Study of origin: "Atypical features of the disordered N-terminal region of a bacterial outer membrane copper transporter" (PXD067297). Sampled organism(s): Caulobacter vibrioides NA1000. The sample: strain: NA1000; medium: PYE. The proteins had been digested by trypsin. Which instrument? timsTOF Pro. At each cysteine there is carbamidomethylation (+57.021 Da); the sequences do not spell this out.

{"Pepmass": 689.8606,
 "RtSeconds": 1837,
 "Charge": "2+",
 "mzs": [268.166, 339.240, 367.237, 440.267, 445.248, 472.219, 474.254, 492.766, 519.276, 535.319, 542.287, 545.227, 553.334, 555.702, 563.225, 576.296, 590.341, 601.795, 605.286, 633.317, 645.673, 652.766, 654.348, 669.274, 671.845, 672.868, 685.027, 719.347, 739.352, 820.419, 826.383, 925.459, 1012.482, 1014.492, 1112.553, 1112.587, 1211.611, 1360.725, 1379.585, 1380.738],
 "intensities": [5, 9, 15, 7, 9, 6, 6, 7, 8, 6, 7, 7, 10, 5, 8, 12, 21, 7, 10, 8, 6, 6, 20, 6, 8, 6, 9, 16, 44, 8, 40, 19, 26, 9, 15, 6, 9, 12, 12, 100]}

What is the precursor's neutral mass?
Mass (neutral) 1377.707 Da, computed as (m/z − 1.00728) × 2.

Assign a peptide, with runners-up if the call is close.
* APVVSVSYMGAAAR (very high)

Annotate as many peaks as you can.
- 739.35: y7
- 826.38: y8
- 1012.48: y10
- 654.35: y13^2
- 925.46: y9
- 367.24: b4
- 576.30: y6
- 553.33: b6
- 339.24: a4
- 445.25: y5
- 535.32: b6-18
- 268.17: b3

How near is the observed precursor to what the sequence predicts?
Calc. m/z 689.8610, error -0.6 ppm.